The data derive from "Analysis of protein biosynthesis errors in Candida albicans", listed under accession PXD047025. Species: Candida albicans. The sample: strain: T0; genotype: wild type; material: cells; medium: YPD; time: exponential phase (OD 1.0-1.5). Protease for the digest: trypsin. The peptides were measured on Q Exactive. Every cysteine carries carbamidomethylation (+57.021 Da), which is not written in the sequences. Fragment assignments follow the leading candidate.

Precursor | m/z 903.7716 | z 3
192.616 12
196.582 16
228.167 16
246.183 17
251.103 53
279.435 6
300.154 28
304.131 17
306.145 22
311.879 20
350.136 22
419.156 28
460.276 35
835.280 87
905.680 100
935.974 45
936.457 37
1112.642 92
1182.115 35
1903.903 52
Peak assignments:
246.183 y(2)
251.103 a(2)
306.145 int(ASF)
350.136 b(3)
419.156 b(4)-H2O
460.276 y(4)
935.974 y(19)(2+)
Interpretation: DYASFALAGAIGCGATHGAM(ox)TPIDVVK, tentative, 60%; or other, tentative, 40%
Observed mass: 2708.293 Da